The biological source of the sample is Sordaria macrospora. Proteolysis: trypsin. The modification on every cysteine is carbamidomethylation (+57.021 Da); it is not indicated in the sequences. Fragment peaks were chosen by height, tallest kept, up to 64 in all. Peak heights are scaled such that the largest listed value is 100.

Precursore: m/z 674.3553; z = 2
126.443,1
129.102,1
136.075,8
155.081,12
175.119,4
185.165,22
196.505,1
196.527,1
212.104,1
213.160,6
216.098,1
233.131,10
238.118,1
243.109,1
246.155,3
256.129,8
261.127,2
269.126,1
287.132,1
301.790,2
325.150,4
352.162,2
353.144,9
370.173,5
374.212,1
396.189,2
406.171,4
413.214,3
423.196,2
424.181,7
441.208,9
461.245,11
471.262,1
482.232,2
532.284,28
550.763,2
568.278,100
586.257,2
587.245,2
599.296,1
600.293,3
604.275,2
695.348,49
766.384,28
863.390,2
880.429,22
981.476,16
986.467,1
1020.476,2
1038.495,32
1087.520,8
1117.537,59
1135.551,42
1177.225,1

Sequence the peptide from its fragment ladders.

At charge 2+, a precursor m/z of 674.3553 gives a neutral mass of 1346.696 Da.

With water plus a proton (19.018) as the starting point, the y ladder from the C-terminus reads:
y1 175.119: +156.101 = R
y2 246.155: +71.036 = A
y3 374.212: +128.057 = Q
y4 461.245: +87.033 = S
y5 532.284: +71.039 = A
y6 695.348: +163.064 = Y
y7 766.384: +71.036 = A
y8 880.429: +114.045 = N
y9 981.476: +101.047 = T
y10 1038.495: +57.019 = G
y11 1135.551: +97.056 = P
Between the last y ion and the whole peptide (MH+): 212.15 = a gap (could be L/I + V, in either order)

Together the steps give [212.15 Da]PGTNAYASQAR, with each open stretch written as its mass.

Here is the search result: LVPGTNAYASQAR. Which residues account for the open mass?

LV accounts for the 212.15 gap (calc. 212.152).
The peptide's calculated mass is 1346.694 Da.

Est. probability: 99%
Identified fragments: 175.119 is y1, 246.155 is y2, 374.212 is y3, 461.245 is y4, 532.284 is y5, 695.348 is y6, 766.384 is y7, 880.429 is y8, 981.476 is y9, 1038.495 is y10, 1135.551 is y11, 568.278 is y11(2+), 213.160 is b2, 482.232 is y9-H2O(2+), 1117.537 is y11-H2O, 185.165 is a2, 155.081 is internal-PG, 216.098 is internal-TN, 238.118 is internal-PGT-H2O, 256.129 is internal-PGT, 269.126 is internal-TNA-H2O, 287.132 is internal-TNA, 370.173 is internal-PGTN, 441.208 is internal-PGTNA, 604.275 is internal-PGTNAY, 136.075 is imm(Y)